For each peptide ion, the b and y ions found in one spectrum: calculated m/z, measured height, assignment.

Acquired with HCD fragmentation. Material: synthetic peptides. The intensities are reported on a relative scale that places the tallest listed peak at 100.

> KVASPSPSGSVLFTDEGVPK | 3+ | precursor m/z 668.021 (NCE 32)
147.113 [12.2%] "y1" / 244.166 [100.0%] "y2" / 299.208 [5.6%] "b3" /
386.240 [9.8%] "b4" / 529.298 [11.6%] "y5" / 555.811 [4.4%] "b12^2" /
570.325 [16.9%] "b6" / 644.325 [17.1%] "y6" / 668.343 [15.8%] "y13^2" /
745.373 [53.2%] "y7" / 754.409 [4.6%] "b8" / 811.431 [4.5%] "b9" /
892.441 [70.6%] "y8" / 898.463 [33.1%] "b10" / 997.531 [42.7%] "b11" /
1005.525 [31.2%] "y9" / 1110.615 [14.5%] "b12"

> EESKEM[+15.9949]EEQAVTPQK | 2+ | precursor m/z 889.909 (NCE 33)
147.113 [5.4%] "y1" / 259.092 [4.9%] "b2" / 275.171 [7.6%] "y2" /
372.224 [100.0%] "y3" / 473.272 [33.3%] "y4" / 603.262 [4.8%] "b5" /
643.377 [7.6%] "y6" / 704.301 [8.7%] "b12^2" / 760.867 [7.3%] "y13^2" /
900.479 [5.3%] "y8" / 1008.383 [4.3%] "b8" / 1029.521 [4.5%] "y9" /
1176.557 [6.7%] "y10" / 1305.599 [5.0%] "y11" / 1306.547 [10.0%] "b11" /
1407.594 [4.4%] "b12"

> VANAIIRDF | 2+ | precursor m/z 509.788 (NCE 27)
166.086 [3.4%] "y1" / 171.113 [47.7%] "b2" / 281.113 [4.2%] "y2" /
285.156 [29.4%] "b3" / 332.195 [1.7%] "y5^2" / 356.193 [26.2%] "b4" /
367.713 [0.9%] "y6^2" / 369.735 [0.5%] "b7^2" / 424.735 [4.4%] "y7^2" /
427.248 [0.9%] "b8^2" / 437.214 [20.9%] "y3" / 460.253 [2.3%] "y8^2" /
469.277 [6.6%] "b5" / 550.298 [93.5%] "y4" / 582.361 [0.8%] "b6" /
663.382 [79.2%] "y5" / 734.420 [48.4%] "y6" / 738.462 [4.0%] "b7" /
848.462 [100.0%] "y7" / 853.489 [2.4%] "b8" / 919.500 [36.6%] "y8"

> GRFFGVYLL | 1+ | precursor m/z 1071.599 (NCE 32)
214.130 [100.0%] "b2" / 245.186 [98.5%] "y2" / 361.198 [75.5%] "b3" /
508.267 [79.4%] "b4" / 827.420 [99.3%] "b7" / 940.504 [91.6%] "b8"

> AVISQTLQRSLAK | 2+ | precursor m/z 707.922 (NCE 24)
147.113 [51.9%] "y1" / 171.113 [31.4%] "b2" / 218.150 [52.5%] "y2" /
284.197 [23.2%] "b3" / 418.266 [18.6%] "y4" / 499.287 [15.4%] "b5" /
499.293 [15.4%] "b9^2" / 542.809 [29.6%] "b10^2" / 566.328 [65.4%] "y10^2" /
574.367 [18.0%] "y5" / 622.870 [100.0%] "y11^2" / 702.426 [17.6%] "y6" /
916.557 [38.4%] "y8" / 997.579 [10.3%] "b9" / 1044.616 [17.9%] "y9" /
1131.648 [44.4%] "y10" / 1197.695 [63.6%] "b11" / 1268.732 [57.6%] "b12"

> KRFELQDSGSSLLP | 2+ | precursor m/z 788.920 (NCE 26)
116.071 [9.6%] "y1" / 229.155 [8.6%] "y2" / 285.203 [0.5%] "b2" /
502.762 [0.5%] "b8^2" / 561.314 [1.4%] "b4" / 574.788 [2.7%] "b10^2" /
618.304 [10.9%] "b11^2" / 674.398 [2.0%] "b5" / 674.846 [47.1%] "b12^2" /
731.388 [100.0%] "b13^2" / 802.457 [3.5%] "b6" / 917.484 [3.9%] "b7" /
1004.516 [1.2%] "b8" / 1061.537 [0.7%] "b9" / 1148.569 [0.9%] "b10" /
1235.601 [1.1%] "b11" / 1348.686 [5.8%] "b12" / 1461.770 [2.3%] "b13"

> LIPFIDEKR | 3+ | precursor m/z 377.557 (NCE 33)
175.119 [29.3%] "y1" / 216.632 [4.7%] "y3^2" / 227.175 [9.7%] "b2" /
274.145 [0.8%] "y4^2" / 303.214 [33.5%] "y2" / 330.687 [4.1%] "y5^2" /
404.222 [10.1%] "y6^2" / 432.257 [34.1%] "y3" / 452.748 [17.2%] "y7^2" /
547.283 [53.0%] "y4" / 660.367 [100.0%] "y5" / 807.436 [95.3%] "y6" /
904.489 [1.6%] "y7"

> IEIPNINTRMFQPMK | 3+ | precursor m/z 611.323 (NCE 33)
147.113 [15.1%] "y1" / 243.134 [76.5%] "b2" / 278.153 [3.1%] "y2" /
375.206 [32.9%] "y3" / 576.786 [2.1%] "y9^2" / 633.328 [5.2%] "y10^2" /
650.333 [2.0%] "y5" / 690.350 [10.3%] "y11^2" / 738.876 [100.0%] "y12^2" /
794.441 [3.6%] "b7" / 795.418 [20.6%] "y13^2" / 859.939 [6.5%] "y14^2" /
1038.522 [1.9%] "y8" / 1152.565 [5.6%] "y9" / 1265.649 [3.1%] "y10" /
1379.692 [2.3%] "y11" / 1476.745 [2.4%] "y12"

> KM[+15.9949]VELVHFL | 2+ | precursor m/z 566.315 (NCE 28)
132.102 [1.3%] "y1" / 276.138 [6.6%] "b2" / 279.170 [31.4%] "y2" /
375.206 [3.3%] "b3" / 416.229 [29.7%] "y3" / 427.234 [100.0%] "b7^2" /
500.768 [29.1%] "b8^2" / 502.268 [2.2%] "y8^2" / 504.249 [2.5%] "b4" /
515.298 [5.5%] "y4" / 617.333 [5.5%] "b5" / 628.382 [3.7%] "y5" /
716.401 [47.1%] "b6" / 757.424 [6.1%] "y6" / 853.460 [17.5%] "b7" /
856.493 [13.7%] "y7" / 1000.528 [0.3%] "b8" / 1003.528 [11.5%] "y8"

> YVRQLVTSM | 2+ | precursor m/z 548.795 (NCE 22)
150.058 [57.6%] "y1" / 237.090 [64.5%] "y2" / 263.139 [8.2%] "b2" /
338.138 [46.4%] "y3" / 380.229 [11.0%] "b6^2" / 430.753 [14.4%] "b7^2" /
474.269 [30.1%] "b8^2" / 660.383 [18.6%] "b5" / 759.451 [100.0%] "b6" /
860.499 [69.1%] "b7" / 947.531 [42.4%] "b8"

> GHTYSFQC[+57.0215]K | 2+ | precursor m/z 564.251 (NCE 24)
147.113 [16.8%] "y1" / 195.088 [100.0%] "b2" / 296.135 [26.2%] "b3" /
307.143 [16.2%] "y2" / 535.740 [12.1%] "y8^2" / 546.231 [13.4%] "b5" /
582.270 [7.5%] "y4" / 669.302 [19.2%] "y5" / 832.366 [48.2%] "y6" /
933.413 [78.9%] "y7"

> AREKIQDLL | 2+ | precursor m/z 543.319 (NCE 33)
132.102 [10.0%] "y1" / 228.146 [5.8%] "b2" / 243.145 [0.8%] "b4^2" /
245.186 [13.6%] "y2" / 299.687 [4.5%] "b5^2" / 357.188 [16.2%] "b3" /
360.213 [1.2%] "y3" / 363.716 [20.5%] "b6^2" / 421.230 [100.0%] "b7^2" /
477.772 [50.0%] "b8^2" / 485.283 [21.0%] "b4" / 488.271 [2.6%] "y4" /
507.801 [0.5%] "y8^2" / 598.367 [22.3%] "b5" / 726.426 [27.1%] "b6" /
729.451 [0.3%] "y6" / 841.453 [30.7%] "b7" / 858.493 [0.7%] "y7" /
954.537 [4.3%] "b8"

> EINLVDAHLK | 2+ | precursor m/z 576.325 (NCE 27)
147.113 [8.8%] "y1" / 243.134 [27.1%] "b2" / 260.197 [9.5%] "y2" /
341.698 [0.7%] "y6^2" / 357.177 [35.6%] "b3" / 397.256 [9.5%] "y3" /
398.240 [5.7%] "y7^2" / 455.261 [29.7%] "y8^2" / 468.293 [22.1%] "y4" /
470.261 [12.4%] "b4" / 511.803 [7.0%] "y9^2" / 569.329 [2.8%] "b5" /
583.320 [78.8%] "y5" / 682.388 [100.0%] "y6" / 684.356 [0.8%] "b6" /
755.393 [0.5%] "b7" / 795.472 [29.6%] "y7" / 909.515 [70.3%] "y8" /
1005.536 [2.2%] "b9" / 1022.599 [0.6%] "y9"